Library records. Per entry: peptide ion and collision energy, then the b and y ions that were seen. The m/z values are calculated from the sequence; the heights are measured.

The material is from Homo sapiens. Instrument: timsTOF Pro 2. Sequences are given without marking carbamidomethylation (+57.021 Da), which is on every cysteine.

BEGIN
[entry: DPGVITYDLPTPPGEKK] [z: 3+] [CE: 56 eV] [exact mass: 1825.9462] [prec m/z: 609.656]
 Product m/z         Int.          ion
======================================
    655.3774          100           y6
    270.1085           86           b3
    275.2078           52           y2
    482.2609           47           b5
    279.6659           44         y5++
    369.1768           40           b4
    328.1923           33         y6++
    558.3246           26           y5
    746.3719           26           b7
    213.0870           25           b2
    853.4778           23           y8
    974.4829           18           b9
    404.2504           17           y3
    461.2718           13           y4
   1345.6998           13          y12
    756.4250           11           y7
    861.3989            8           b8
   1081.5887            7          y10
   1244.6521            3          y11
END

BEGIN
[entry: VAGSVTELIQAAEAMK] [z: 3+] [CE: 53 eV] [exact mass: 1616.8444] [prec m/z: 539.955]
 Product m/z         Int.          ion
======================================
    748.3658          100           y7
    315.1663           96           b4
    861.4499           88           y8
    228.1343           78           b3
    620.3073           76           y6
    278.1533           72           y2
    549.2701           67           y5
    349.1904           65           y3
    644.3250           57           b7
    515.2824           48           b6
END

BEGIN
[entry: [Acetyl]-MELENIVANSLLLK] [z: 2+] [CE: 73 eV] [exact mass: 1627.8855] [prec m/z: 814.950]
 Product m/z         Int.          ion
======================================
    758.4771          100           y7
    687.4399           89           y6
    659.2705           81           b5
    303.1009           77           b2
    416.1850           72           b3
    545.2276           63           b4
    857.5455           22           y8
    871.4230           11           b7
END

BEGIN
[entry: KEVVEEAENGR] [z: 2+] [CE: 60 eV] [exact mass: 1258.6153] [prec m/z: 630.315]
 Product m/z         Int.          ion
======================================
    804.3483          100           y7
    903.4166           54           y8
   1002.4850           52           y9
   1131.5277           38          y10
    346.1833           36           y3
    675.3057           20           y6
    357.2133           17           b3
    546.2631           15           y5
    258.1448           12           b2
    232.1404            9           y2
    475.2259            9           y4
    456.2816            7           b4
    585.3243            7           b5
    714.3668            6           b6
    914.4465            6           b8
END

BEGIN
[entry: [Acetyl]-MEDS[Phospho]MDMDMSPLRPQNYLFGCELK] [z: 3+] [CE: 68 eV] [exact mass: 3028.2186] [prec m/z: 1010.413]
 Product m/z         Int.          ion
======================================
    867.9534          100        y14++
    976.9897           63        y16++
    606.2916           56           y5
   1100.0234           52        y18++
   1034.5032           50        y17++
    684.8345           48        y11++
   1157.5369           45        y19++
    762.8850           45        y12++
    753.3600           41           y6
    260.1969           39           y2
   1368.6616           39          y11
    911.4694           37        y15++
    831.1937           34           b6
    866.4440           32           y7
   1029.5073           29           y8
   1223.0571           28        y20++
    389.2395           27           y3
    303.1009           26           b2
    549.2701           26           y4
    377.1836           24         y6++
    418.1279           16           b3
   1082.3982           16        b17++
   1271.6089           16          y10
    819.4271           14        y13++
    174.0583           13           b1
    585.1262           11           b4
   1428.5911           11        y23++
   1143.5503           11           y9
   1306.5563           11        y21++
   1734.8995           10          y14
   1524.7628           10          y12
    716.1667            9           b5
   1661.5715            9          b13
   1295.3336            7          b10
   1821.9316            6          y15
    515.2573            6         y8++
   1952.9720            6          y16
   1364.0698            5        y22++
    962.2341            5           b7
   1208.3015            3           b9
   1077.2611            2           b8
END

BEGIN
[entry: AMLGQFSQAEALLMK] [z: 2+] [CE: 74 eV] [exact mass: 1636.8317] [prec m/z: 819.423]
 Product m/z         Int.          ion
======================================
    575.3585          100           y5
    504.3214           95           y4
    203.0849           70           b2
    990.5289           66           y9
    704.4011           63           y6
    316.1689           62           b3
    903.4968           51           y8
    278.1533           48           y2
   1265.6559           45          y11
    648.3174           41           b6
    735.3494           41           b7
    391.2374           40           y3
    775.4382           38           y7
   1435.7614           24          y13
   1137.5973           20          y10
   1566.8019           16          y14
   1322.6772           16          y12
END

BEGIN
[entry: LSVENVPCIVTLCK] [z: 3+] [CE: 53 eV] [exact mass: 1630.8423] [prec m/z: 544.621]
 Product m/z         Int.          ion
======================================
    642.3457          100           b6
    307.1435           86           y2
    420.2275           78           y3
    521.2752           75           y4
    429.2344           51           b4
    620.3436           48           y5
    990.5111           48           y8
    300.1918           47           b3
    893.4583           37           y7
    733.4277           34           y6
    543.2773           31           b5
   1089.5795           19           y9
END

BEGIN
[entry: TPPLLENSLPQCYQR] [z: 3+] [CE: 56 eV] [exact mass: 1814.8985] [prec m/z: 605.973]
 Product m/z         Int.          ion
======================================
    851.3829          100           y6
    626.2715           28           y4
    409.2445           25           b4
    303.1775           21           y2
    466.2408           21           y3
    765.4141           20           b7
    426.1951           19         y6++
    651.3712           17           b6
    754.3301           17           y5
    175.1190           17           y1
    522.3286           15           b5
    965.5302           14           b9
   1294.5845           10          y10
    964.4669            9           y7
    296.1605            7           b3
    852.4462            3           b8
END

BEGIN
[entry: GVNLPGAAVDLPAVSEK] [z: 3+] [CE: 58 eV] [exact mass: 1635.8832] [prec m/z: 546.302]
 Product m/z         Int.          ion
======================================
    271.1401          100           b3
    533.2930           84           y5
    630.3457           84           y6
    276.1554           81           y2
    858.4567           73           y8
    363.1874           62           y3
    462.2558           52           y4
    479.2662           47         y9++
    384.2242           47           b4
    481.2769           32           b5
    609.3355           30           b7
    680.3726           30           b8
    538.2984           26           b6
   1028.5623           25          y10
    894.4680           25          b10
   1156.6208           23          y12
    743.4298           19           y7
   1253.6736           11          y13
   1099.5994            5          y11
END

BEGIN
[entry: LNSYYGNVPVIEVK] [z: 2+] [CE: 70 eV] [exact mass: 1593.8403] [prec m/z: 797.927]
 Product m/z         Int.          ion
======================================
    228.1343          100           b2
    488.3079           92           y4
    897.5404           79           y8
    246.1812           67           y2
   1117.6252           67          y10
    954.5618           60           y9
    684.4291           58           y6
    315.1663           55           b3
    783.4975           24           y7
   1367.7206           12          y12
END

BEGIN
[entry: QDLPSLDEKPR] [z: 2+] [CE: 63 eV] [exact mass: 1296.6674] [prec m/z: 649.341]
 Product m/z         Int.          ion
======================================
    941.5051          100           y8
    644.3362           83           y5
    529.3093           68           y4
    244.0928           48           b2
    272.1717           45           y2
    175.1190           40           y1
    844.4523           40           y7
    400.2667           39           y3
    357.1768           22           b3
    757.4203           19           y6
   1054.5891           16           y9
   1169.6161           14          y10
   1123.5630           14          b10
   1026.5103           14           b9
    654.3457            9           b6
END

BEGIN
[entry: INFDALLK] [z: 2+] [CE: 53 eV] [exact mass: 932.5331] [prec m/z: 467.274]
 Product m/z         Int.          ion
======================================
    260.1969          100           y2
    373.2809           53           y3
    706.4134           50           y6
    561.2667           48           b5
    559.3450           39           y5
    820.4564           30           y7
    490.2296           29           b4
    228.1343           24           b2
    375.2027           22           b3
    444.3181           21           y4
END

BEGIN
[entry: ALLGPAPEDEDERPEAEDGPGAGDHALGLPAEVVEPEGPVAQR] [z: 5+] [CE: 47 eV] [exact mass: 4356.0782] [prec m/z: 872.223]
 Product m/z         Int.          ion
======================================
    185.1284          100           b2
    175.1190           73           y1
    853.4526           69           y8
    627.3573           59           y6
    298.2125           42           b3
   1109.0007           41        b22++
    473.2831           36           y4
    739.3859           35        y14++
    756.3999           32           y7
    982.4952           32           y9
    303.1775           31           y2
    570.3358           31           y5
   1081.5636           30          y10
   1380.7118           27          y13
    374.2146           26           y3
   1263.5544           26        b25++
    355.2340            5           b4
END